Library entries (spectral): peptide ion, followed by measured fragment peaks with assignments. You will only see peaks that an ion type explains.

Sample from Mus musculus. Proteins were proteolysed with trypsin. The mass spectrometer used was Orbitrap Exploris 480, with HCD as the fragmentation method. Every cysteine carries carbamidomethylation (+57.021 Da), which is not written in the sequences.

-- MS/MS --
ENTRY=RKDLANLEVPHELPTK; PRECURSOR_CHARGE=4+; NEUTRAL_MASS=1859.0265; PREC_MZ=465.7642
200.14=22 = int. NL-CO
228.13=34 = int. NL
243.13=35 = int. LE
292.68=30 = b5^2+
341.19=24 = b6-NH3^2+
345.21=35 = y3
357.18=19 = int. NLE
362.70=17 = y6^2+
400.23=26 = b3
411.23=98 = y7^2+
425.24=27 = b11^3+
458.29=17 = y4
460.76=35 = y8^2+
461.26=53 = p-H2O^4+
461.51=54 = p-NH3^4+
461.76=71 = b8-H2O^2+
468.25=51 = b12^3+
470.76=24 = b8^2+
505.95=37 = b13^3+
516.27=31 = y9-H2O^2+
520.30=31 = b9^2+
525.29=47 = y9^2+
581.82=59 = y10^2+
584.35=39 = b5
587.34=39 = y5
638.84=44 = y11^2+
681.37=14 = b6-NH3
698.40=17 = b6
701.88=15 = b12^2+
724.40=21 = y6
758.42=44 = b13^2+
821.45=100 = y7
920.53=15 = y8
1049.58=17 = y9
Probability correct: 0.99